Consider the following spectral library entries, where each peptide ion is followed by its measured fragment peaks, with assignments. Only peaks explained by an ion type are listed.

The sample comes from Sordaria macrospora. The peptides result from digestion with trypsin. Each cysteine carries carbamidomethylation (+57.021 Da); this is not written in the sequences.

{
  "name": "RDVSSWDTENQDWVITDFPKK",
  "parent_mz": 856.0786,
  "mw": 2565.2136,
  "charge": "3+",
  "masses": [199.07, 217.08, 226.08, 226.15, 243.11, 244.09, 258.16, 272.14, 274.12, 275.21, 286.16, 302.11, 358.13, 371.20, 372.26, 458.23, 501.32, 519.33, 545.27, 586.75, 634.36, 717.29, 731.35, 735.40, 810.34, 846.37, 848.49, 929.40, 1048.47, 1058.45, 1076.46, 1133.63, 1190.51, 1248.66, 1318.55, 1416.55, 1433.59, 1490.75, 1619.67, 1718.74],
  "heights": [3, 3, 7, 29, 8, 7, 6, 6, 2, 6, 3, 5, 7, 9, 48, 11, 2, 41, 20, 3, 13, 3, 38, 53, 2, 66, 100, 10, 6, 8, 66, 45, 27, 37, 13, 9, 62, 3, 6, 4],
  "annotation": ["internal DT-H2O", "internal DT", "internal EN-H2O", "internal PK", "internal NQ", "internal EN", "internal WV-CO", "b2+", "internal SW", "y2+", "internal WV", "internal WD", "internal NQD", "b3+", "y3+", "b4+", "y4-H2O+", "y4+", "b5+", "b10-H2O++", "y5+", "b12++", "b6+", "y6+", "b13++", "b7+", "y7+", "b8-H2O+", "a9+", "b9-H2O+", "b9+", "y9+", "b10+", "y10+", "b11+", "b12-NH3+", "b12+", "y12+", "b13+", "b14+"]
}
Posterior probability: 0.99

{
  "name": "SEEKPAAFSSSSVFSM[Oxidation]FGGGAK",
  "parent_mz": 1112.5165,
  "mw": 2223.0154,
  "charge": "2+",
  "masses": [189.09, 217.08, 240.13, 258.14, 275.17, 328.11, 332.19, 346.12, 368.23, 387.20, 389.21, 456.21, 474.22, 536.28, 571.27, 619.32, 642.31, 683.32, 706.35, 713.35, 770.35, 853.42, 860.41, 907.96, 917.41, 939.96, 947.44, 1004.48, 1016.49, 1039.52, 1080.51, 1103.51, 1190.55, 1213.58, 1277.57, 1300.62, 1307.61, 1364.62, 1447.69, 1511.69, 1518.72, 1582.72, 1589.75, 1653.75, 1686.81, 1732.80, 1750.81],
  "heights": [8, 28, 64, 14, 3, 4, 5, 20, 5, 6, 11, 4, 9, 12, 5, 3, 9, 4, 9, 14, 12, 12, 12, 6, 16, 6, 5, 5, 7, 5, 36, 12, 10, 11, 12, 24, 6, 27, 21, 24, 11, 15, 7, 6, 100, 8, 95],
  "annotation": ["a2+", "b2+", "internal PAA", "y3-NH3+", "y3+", "b3-H2O+", "y4+", "b3+", "internal KPAA", "internal PAAF", "y5+", "b4-H2O+", "b4+", "y6+", "b5+", "y7-CH4SO+", "b6+", "y7+", "y8-CH4SO+", "b7+", "y8+", "y9-CH4SO+", "b8+", "y19-CH4SO++", "y9+", "y19++", "b9+", "y20++", "y10+", "y11-CH4SO+", "p-CH4SO++", "y11+", "y12+", "y13-CH4SO+", "y13+", "y14-CH4SO+", "b13+", "y14+", "y15-CH4SO+", "y15+", "y16-CH4SO+", "y16+", "y17-CH4SO+", "y17+", "y18-CH4SO+", "y18-H2O+", "y18+"]
}
Posterior probability: 0.99

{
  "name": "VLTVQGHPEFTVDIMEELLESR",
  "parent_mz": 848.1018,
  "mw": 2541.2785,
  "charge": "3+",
  "masses": [175.12, 185.17, 201.12, 213.16, 215.14, 229.12, 243.13, 261.09, 262.15, 296.20, 314.21, 316.15, 374.17, 390.13, 391.19, 395.27, 504.28, 617.36, 689.31, 728.39, 735.42, 746.41, 857.43, 875.45, 961.50, 1006.49, 1108.57, 1119.56, 1165.57, 1209.62, 1234.60, 1333.66, 1405.71, 1423.71, 1536.78, 1807.88, 1808.87],
  "heights": [7, 42, 14, 25, 5, 3, 3, 8, 29, 9, 8, 3, 3, 7, 34, 7, 36, 34, 9, 3, 17, 47, 6, 78, 4, 100, 8, 18, 4, 11, 50, 5, 8, 71, 20, 16, 27],
  "annotation": ["y1+", "a2+", "internal TV", "b2+", "internal LT", "internal DI", "internal EL", "internal ME", "y2+", "b3-H2O+", "b3+", "internal TVD", "y3-NH3+", "internal MEE", "y3+", "b4-H2O+", "y4+", "y5+", "internal PEFTVD", "y6-H2O+", "b7+", "y6+", "y7-H2O+", "y7+", "b9+", "y8+", "b10+", "y9+", "y20++", "b11+", "y10+", "y11+", "b13-H2O+", "b13+", "b14+", "y15+", "y15+ isotope"]
}
Posterior probability: 0.99

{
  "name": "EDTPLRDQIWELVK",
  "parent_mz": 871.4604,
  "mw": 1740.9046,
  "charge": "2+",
  "masses": [129.10, 130.09, 147.11, 159.09, 228.17, 246.18, 316.13, 359.27, 429.22, 488.31, 627.81, 674.39, 692.33, 749.42, 827.39, 862.95, 937.43, 955.44, 1040.53, 1050.52, 1051.52, 1068.53, 1237.59, 1254.60, 1366.64, 1383.64, 1384.65, 1479.72],
  "heights": [31, 28, 59, 46, 6, 47, 22, 29, 8, 16, 5, 13, 14, 30, 12, 32, 3, 18, 8, 7, 8, 63, 4, 30, 11, 64, 100, 5],
  "annotation": ["y1-H2O+", "y1-NH3+", "y1+", "imm W", "y2-H2O+", "y2+", "internal WE", "y3+", "internal IWE", "y4+", "b10++", "y5+", "b11++", "y12++", "b7+", "p-NH3++", "b8-H2O+", "b8+", "a9+", "b9-H2O+", "b9-NH3+", "b9+", "b10-NH3+", "b10+", "b11-NH3+", "b11+", "b11+ isotope", "b12-NH3+"]
}
Posterior probability: 0.98